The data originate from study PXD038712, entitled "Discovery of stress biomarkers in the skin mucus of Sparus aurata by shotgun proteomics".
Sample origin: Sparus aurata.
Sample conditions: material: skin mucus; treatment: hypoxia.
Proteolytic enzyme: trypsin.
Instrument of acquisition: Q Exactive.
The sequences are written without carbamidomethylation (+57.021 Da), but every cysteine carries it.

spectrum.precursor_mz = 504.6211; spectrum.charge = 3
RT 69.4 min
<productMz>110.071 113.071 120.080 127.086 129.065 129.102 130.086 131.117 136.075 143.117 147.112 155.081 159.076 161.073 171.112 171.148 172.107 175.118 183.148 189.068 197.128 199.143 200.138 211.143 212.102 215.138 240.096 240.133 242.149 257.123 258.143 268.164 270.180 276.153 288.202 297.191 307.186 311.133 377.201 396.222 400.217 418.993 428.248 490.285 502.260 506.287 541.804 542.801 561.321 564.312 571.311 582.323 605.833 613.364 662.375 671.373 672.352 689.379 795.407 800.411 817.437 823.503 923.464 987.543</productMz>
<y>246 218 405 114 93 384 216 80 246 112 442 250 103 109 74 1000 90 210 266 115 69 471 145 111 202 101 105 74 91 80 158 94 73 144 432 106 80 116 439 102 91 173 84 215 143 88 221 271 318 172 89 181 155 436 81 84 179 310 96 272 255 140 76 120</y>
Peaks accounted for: 147.112 [y1], 276.153 [y2], 377.201 [y3], 490.285 [y4], 561.321 [y5], 689.379 [y6], 817.437 [y7], 987.543 [y9], 542.801 [y10^2], 571.311 [y11^2], 199.143 [b2], 270.180 [b3], 428.248 [b5], 582.323 [b7], 129.102 [y1-H2O], 130.086 [y1-NH3], 258.143 [y2-H2O], 671.373 [y6-H2O], 672.352 [y6-NH3], 800.411 [y7-NH3], 400.217 [y7-H2O^2], 564.312 [b7-H2O], 171.148 [a2], 127.086 [GP-CO internal], 143.117 [VA-CO internal], 155.081 [GP internal], 159.076 [TG internal], 171.112 [VA internal], 197.128 [LT-H2O internal], 212.102 [GPG internal], 215.138 [LT internal], 242.149 [LQ internal], 257.123 [QQ internal], 268.164 [PGL internal], 396.222 [PGLQ internal]
Top hit: VVATGPGLQQALTEK
Confidence: confident
Modified residues: none | Theoretical neutral mass: 1510.8355 Da | Precursor mass error: +3.9 ppm | Cleavages seen: 13 of 14 | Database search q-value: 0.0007 | From protein: Filamin B (FLNB, A0A671XTP3) | Protein positions: 1338-1352 | Taxon: Sparus aurata | Observed mass: 1510.841 Da | Residues the ladder does not order: none